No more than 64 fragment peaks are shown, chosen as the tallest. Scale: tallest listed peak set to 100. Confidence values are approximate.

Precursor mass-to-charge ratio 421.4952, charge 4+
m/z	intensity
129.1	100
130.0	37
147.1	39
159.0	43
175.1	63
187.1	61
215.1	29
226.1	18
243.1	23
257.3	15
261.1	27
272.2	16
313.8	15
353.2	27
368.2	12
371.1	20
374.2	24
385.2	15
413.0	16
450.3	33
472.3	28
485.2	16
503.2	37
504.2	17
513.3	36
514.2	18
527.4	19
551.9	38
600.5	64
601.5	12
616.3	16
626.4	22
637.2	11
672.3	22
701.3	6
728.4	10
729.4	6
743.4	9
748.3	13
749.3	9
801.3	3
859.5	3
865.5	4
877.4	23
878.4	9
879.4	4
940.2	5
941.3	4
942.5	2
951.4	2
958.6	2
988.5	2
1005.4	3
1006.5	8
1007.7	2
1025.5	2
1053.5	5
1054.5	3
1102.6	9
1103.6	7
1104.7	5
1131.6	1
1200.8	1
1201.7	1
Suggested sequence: PSVSLPPKENALFKR [0.99]
Modified residues: none | Formula: C77H127N21O21 | Monoisotopic mass: 1681.9515 Da | Error: +0.1 ppm | Cleavages seen: 8 of 14 | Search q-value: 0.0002 | Measured neutral mass: 1681.952 Da
Ion assignments:
| m/z | ion |
|---|---|
| 175.1 | y(1) |
| 353.2 | b(4)-18 |
| 368.2 | y(9)^3 |
| 371.1 | b(4) |
| 450.3 | y(3) |
| 503.2 | y(8)^2 |
| 551.9 | y(9)^2 |
| 600.5 | y(10)^2 |
| 616.3 | y(5)-18 |
| 748.3 | y(6) |
| 859.5 | y(7)-18 |
| 877.4 | y(7) |
| 878.4 | y(7) M+1 |
| 988.5 | y(8)-17 |
| 1005.4 | y(8) |
| 1102.6 | y(9) |
| 1103.6 | y(9) M+1 |

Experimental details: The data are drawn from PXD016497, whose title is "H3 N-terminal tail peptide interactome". The sample comes from Xenopus laevis. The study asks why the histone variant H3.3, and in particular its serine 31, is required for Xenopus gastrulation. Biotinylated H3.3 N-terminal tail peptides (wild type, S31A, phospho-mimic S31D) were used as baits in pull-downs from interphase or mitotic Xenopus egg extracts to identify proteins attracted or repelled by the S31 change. Sample conditions: material: egg extract; extract: biotinylated H3.3 N-terminal tail peptide pull-down, streptavidin beads. Digestion was done with trypsin. Spectra were recorded on Orbitrap Fusion using HCD fragmentation. Fragment masses are of low resolution, good to about 0.5 m/z.